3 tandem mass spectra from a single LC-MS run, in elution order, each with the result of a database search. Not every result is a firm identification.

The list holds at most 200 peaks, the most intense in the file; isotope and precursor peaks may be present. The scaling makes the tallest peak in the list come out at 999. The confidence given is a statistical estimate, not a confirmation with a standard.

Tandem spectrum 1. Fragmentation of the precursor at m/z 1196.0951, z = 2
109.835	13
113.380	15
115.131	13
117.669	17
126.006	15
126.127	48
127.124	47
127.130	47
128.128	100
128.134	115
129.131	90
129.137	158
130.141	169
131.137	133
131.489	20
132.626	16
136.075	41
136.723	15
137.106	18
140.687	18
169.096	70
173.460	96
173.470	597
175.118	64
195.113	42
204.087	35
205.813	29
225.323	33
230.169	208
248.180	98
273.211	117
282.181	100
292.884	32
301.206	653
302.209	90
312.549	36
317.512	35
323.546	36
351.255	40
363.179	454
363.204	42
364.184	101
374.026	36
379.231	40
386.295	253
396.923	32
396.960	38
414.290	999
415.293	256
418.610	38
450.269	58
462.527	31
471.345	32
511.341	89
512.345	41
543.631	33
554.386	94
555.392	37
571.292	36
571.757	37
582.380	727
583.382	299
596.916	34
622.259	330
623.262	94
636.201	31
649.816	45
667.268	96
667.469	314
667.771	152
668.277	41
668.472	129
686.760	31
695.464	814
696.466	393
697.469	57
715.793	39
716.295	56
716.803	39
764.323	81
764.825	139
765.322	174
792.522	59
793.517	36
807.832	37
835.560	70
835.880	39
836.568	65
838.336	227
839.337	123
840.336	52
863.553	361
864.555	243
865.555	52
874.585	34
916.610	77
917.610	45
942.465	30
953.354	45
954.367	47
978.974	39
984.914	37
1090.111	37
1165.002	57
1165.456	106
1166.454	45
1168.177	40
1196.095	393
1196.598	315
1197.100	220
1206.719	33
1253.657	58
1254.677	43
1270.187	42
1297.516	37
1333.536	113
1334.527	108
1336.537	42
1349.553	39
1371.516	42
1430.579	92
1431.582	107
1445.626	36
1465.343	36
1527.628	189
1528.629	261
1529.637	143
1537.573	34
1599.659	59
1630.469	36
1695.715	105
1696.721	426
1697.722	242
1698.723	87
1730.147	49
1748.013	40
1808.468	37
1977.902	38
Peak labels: 175.118 (y1+ +R) | 363.179 (y3+ +GM) | 622.259 (y6+ +SGN[+0.9840]) | 838.336 (y8+ +TD) | 953.354 (y9+ +D) | 1333.536 (y13+) | 667.268 (y13++) | 1430.579 (y14+ +P) | 715.793 (y14++) | 1527.628 (y15+ +P) | 764.323 (y15++) | 1695.715 (y17+ +PA) | 301.206 (b1+ +[+229.1629]-A) | 414.290 (b2+ +L) | 511.341 (b3+ +P) | 582.380 (b4+ +A) | 695.464 (b5+ +L) | 792.522 (b6+ +P) | 863.553 (b7+ +A) | 273.211 (a1+) | 386.295 (a2+) | 554.386 (a4+) | 667.469 (a5+) | 835.560 (a7+) | 169.096 (internal PA) | 195.113 (internal PP) | 282.181 (internal LPA) | 363.204 (internal PAPP) | 379.231 (internal PALP) | 450.269 (internal PALPA) | 230.169 (tag ion) | 126.127 (reporter) | 127.124 (reporter) | 127.130 (reporter) | 128.128 (reporter) | 128.134 (reporter) | 129.131 (reporter) | 129.137 (reporter) | 130.141 (reporter) | 131.137 (reporter) | 302.209 (b1+ 13C) | 364.184 (y3+ 13C) | 415.293 (b2+ 13C) | 512.345 (b3+ 13C) | 555.392 (a4+ 13C) | 583.382 (b4+ 13C) | 623.262 (y6+ 13C) | 667.771 (y13++ 13C) | 668.277 (y13++ 13C2) | 668.472 (a5+ 13C) | 696.466 (b5+ 13C) | 697.469 (b5+ 13C2) | 716.295 (y14++ 13C) | 716.803 (y14++ 13C2) | 764.825 (y15++ 13C) | 765.322 (y15++ 13C2) | 836.568 (a7+ 13C) | 839.337 (y8+ 13C) | 840.336 (y8+ 13C2) | 864.555 (b7+ 13C) | 865.555 (b7+ 13C2) | 1334.527 (y13+ 13C) | 1431.582 (y14+ 13C) | 1528.629 (y15+ 13C) | 1529.637 (y15+ 13C2) | 1696.721 (y17+ 13C) | 1697.722 (y17+ 13C2) | 1698.723 (y17+ 13C3)
Peptide: [+229.1629]-ALPALPAPPPPGEDTDSGN[+0.9840]GMR as its M+1 isotope (toss-up, 55%)

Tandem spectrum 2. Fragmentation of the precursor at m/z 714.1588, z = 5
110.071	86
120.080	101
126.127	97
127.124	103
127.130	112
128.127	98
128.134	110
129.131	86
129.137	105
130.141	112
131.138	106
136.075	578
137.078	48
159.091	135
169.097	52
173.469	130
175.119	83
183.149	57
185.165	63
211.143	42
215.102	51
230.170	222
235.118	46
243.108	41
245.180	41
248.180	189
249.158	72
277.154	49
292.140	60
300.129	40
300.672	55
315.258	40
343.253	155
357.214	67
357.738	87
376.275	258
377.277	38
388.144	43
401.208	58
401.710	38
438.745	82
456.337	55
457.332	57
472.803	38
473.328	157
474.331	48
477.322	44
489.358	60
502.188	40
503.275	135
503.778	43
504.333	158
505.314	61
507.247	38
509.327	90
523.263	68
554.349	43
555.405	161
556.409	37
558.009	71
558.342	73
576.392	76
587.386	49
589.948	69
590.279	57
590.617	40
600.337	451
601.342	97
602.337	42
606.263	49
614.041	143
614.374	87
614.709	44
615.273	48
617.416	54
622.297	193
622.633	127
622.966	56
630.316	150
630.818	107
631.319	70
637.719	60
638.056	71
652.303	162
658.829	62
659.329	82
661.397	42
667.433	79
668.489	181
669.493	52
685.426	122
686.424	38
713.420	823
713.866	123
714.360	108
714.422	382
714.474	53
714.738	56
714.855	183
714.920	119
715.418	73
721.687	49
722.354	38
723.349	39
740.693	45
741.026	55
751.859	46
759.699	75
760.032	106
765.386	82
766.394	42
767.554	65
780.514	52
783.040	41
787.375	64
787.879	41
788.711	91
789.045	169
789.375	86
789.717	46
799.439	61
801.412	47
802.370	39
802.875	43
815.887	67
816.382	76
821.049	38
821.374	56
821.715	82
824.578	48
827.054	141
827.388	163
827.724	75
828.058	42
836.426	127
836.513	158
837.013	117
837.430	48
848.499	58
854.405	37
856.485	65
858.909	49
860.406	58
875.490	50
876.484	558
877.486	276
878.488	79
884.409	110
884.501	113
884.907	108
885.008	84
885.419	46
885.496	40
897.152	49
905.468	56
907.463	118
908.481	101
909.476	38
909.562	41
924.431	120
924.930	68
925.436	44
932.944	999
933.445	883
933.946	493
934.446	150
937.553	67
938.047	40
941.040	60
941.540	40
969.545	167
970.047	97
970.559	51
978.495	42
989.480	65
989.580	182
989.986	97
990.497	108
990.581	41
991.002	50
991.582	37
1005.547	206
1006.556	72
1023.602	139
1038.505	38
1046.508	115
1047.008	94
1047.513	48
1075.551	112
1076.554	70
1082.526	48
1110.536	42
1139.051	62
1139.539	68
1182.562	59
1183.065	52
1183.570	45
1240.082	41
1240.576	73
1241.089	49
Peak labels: 175.119 (y1+ +R) | 801.412 (y6+) | 401.208 (y6++) | 507.247 (y8++ +PD) | 630.316 (y10++ +VF) | 751.859 (y12++ +AD[+57.0215]) | 815.887 (y13++ +Q) | 884.409 (y14++ +H) | 589.948 (y14+++) | 932.944 (y15++ +P) | 622.297 (y15+++) | 989.480 (y16++ +L) | 1046.508 (y17++ +N) | 721.687 (y18+++ +A) | 1110.536 (y19++ +G) | 740.693 (y19+++) | 1139.051 (y20++ +G) | 759.699 (y20+++) | 1182.562 (y21++ +S) | 788.711 (y21+++) | 1240.082 (y22++ +D) | 827.054 (y22+++) | 343.253 (b1+ +[+229.1629]-L) | 600.337 (b3+ +PC[+57.0215]) | 876.484 (b5+ +IY) | 924.431 (y15-NH3++) | 315.258 (a1+) | 183.149 (internal LP-CO) | 211.143 (internal LP) | 215.102 (internal VD) | 235.118 (internal PH) | 243.108 (internal GAN) | 249.158 (internal IY-CO) | 277.154 (internal IY) | 300.129 (internal GGAN) | 606.263 (internal PHQAD[+57.0215]) | 110.071 (imm H) | 120.080 (imm F) | 136.075 (imm Y) | 230.170 (tag ion) | 126.127 (reporter) | 127.124 (reporter) | 127.130 (reporter) | 128.127 (reporter) | 128.134 (reporter) | 129.131 (reporter) | 129.137 (reporter) | 130.141 (reporter) | 131.138 (reporter) | 137.078 (imm Y 13C) | 401.710 (y6++ 13C) | 590.279 (y14+++ 13C) | 590.617 (y14+++ 13C2) | 601.342 (b3+ 13C) | 622.633 (y15+++ 13C) | 622.966 (y15+++ 13C2) | 630.818 (y10++ 13C) | 631.319 (y10++ 13C2) | 741.026 (y19+++ 13C) | 760.032 (y20+++ 13C) | 789.045 (y21+++ 13C) | 789.375 (y21+++ 13C2) | 789.717 (y21+++ 13C3) | 816.382 (y13++ 13C) | 827.388 (y22+++ 13C) | 827.724 (y22+++ 13C2) | 828.058 (y22+++ 13C3) | 877.486 (b5+ 13C) | 878.488 (b5+ 13C2) | 884.907 (y14++ 13C) | 924.930 (y15-NH3++ 13C) | 925.436 (y15-NH3++ 13C2) | 933.445 (y15++ 13C) | 933.946 (y15++ 13C2) | 934.446 (y15++ 13C3) | 989.986 (y16++ 13C) | 1047.008 (y17++ 13C) | 1047.513 (y17++ 13C2) | 1183.065 (y21++ 13C) | 1183.570 (y21++ 13C2) | 1240.576 (y22++ 13C)
Peptide: [+229.1629]-LPC[+57.0215]IYLVDSGGANLPHQAD[+57.0215]VFPDREHFGR (long shot, 35%); [+229.1629]-LPC[+57.0215]IYLVDSGGANLPH[+57.0215]QADVFPDREHFGR (long shot, 25%); [+229.1629]-LPC[+57.0215]IYLVDSGGANLPHQADVFPD[+57.0215]REHFGR (long shot, 10%)
Same sequence; the site is what is uncertain.

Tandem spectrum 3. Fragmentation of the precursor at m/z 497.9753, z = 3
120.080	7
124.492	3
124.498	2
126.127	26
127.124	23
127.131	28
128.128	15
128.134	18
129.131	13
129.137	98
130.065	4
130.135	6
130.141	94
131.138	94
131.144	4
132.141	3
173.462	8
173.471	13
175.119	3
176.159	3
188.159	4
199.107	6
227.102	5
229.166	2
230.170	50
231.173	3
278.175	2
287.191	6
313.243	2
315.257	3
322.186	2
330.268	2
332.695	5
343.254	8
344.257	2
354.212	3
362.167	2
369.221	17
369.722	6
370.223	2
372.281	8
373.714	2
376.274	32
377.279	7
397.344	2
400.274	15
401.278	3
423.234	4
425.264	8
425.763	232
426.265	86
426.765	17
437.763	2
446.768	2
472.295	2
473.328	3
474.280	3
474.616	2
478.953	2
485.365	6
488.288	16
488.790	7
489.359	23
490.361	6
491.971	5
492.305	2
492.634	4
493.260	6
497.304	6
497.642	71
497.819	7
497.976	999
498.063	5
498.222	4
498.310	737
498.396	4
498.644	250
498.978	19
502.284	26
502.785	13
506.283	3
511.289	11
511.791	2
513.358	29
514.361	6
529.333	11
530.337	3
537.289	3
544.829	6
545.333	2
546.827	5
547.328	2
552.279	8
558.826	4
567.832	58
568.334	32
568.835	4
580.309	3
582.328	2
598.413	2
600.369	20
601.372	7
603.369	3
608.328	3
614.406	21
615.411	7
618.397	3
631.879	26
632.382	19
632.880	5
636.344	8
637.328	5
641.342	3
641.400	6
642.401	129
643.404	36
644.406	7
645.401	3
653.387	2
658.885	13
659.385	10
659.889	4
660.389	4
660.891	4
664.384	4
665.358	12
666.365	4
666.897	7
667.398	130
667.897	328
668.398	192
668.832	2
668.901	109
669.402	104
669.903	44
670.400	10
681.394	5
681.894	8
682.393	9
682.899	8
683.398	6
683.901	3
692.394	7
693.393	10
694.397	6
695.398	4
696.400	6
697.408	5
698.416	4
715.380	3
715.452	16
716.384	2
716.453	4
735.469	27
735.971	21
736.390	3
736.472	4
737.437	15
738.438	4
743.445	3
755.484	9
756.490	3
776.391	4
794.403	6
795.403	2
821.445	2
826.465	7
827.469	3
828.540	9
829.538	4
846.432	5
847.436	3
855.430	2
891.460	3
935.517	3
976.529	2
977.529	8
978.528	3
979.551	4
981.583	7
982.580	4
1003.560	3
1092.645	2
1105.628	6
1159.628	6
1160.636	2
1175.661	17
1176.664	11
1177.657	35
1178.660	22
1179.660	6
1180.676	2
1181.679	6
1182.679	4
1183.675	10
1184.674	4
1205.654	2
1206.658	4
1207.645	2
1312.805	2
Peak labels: 376.274 (y1+ +K[+229.1629]) | 489.359 (y2+ +L) | 737.437 (y4+ +PE[+21.9819]) | 369.221 (y4++) | 425.763 (y5++ +I) | 1092.645 (y7+ +LE) | 546.827 (y7++) | 603.369 (y8++ +L) | 287.191 (b1+ +[+229.1629]-G) | 400.274 (b2+ +L) | 513.358 (b3+ +L) | 642.401 (b4+ +E) | 755.484 (b5+ +I) | 1003.560 (b7+ +PE[+21.9819]) | 372.281 (a2+) | 485.365 (a3+) | 614.406 (a4+) | 491.971 (precursor-H2O+++) | 497.976 (precursor+++) | 362.167 (internal IPE[+21.9819]) | 230.170 (tag ion) | 126.127 (reporter) | 127.124 (reporter) | 127.131 (reporter) | 128.128 (reporter) | 128.134 (reporter) | 129.131 (reporter) | 129.137 (reporter) | 130.135 (reporter) | 130.141 (reporter) | 131.138 (reporter) | 131.144 (reporter) | 132.141 (reporter 13C) | 231.173 (tag ion 13C) | 369.722 (y4++ 13C) | 370.223 (y4++ 13C2) | 377.279 (y1+ 13C) | 401.278 (b2+ 13C) | 426.265 (y5++ 13C) | 426.765 (y5++ 13C2) | 490.361 (y2+ 13C) | 492.305 (precursor-H2O+++ 13C) | 498.310 (precursor+++ 13C) | 498.644 (precursor+++ 13C2) | 498.978 (precursor+++ 13C3) | 514.361 (b3+ 13C) | 547.328 (y7++ 13C) | 615.411 (a4+ 13C) | 643.404 (b4+ 13C) | 644.406 (b4+ 13C2) | 738.438 (y4+ 13C) | 756.490 (b5+ 13C)
Peptide: [+229.1629]-GLLEIPELK[+229.1629] with a sodium ion in place of a proton (+21.982 Da) (unlocalised) (very likely, 90%)
Source protein: Glutathione S-transferase-like protein (CTHT_0020140, G0S391)
Protein positions: 199-207

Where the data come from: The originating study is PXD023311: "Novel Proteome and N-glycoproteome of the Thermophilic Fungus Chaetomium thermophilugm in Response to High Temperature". The origin of the sample is Thermochaetoides thermophila. Digestion enzyme: trypsin. Recorded with HCD fragmentation (instrument: Q Exactive Plus).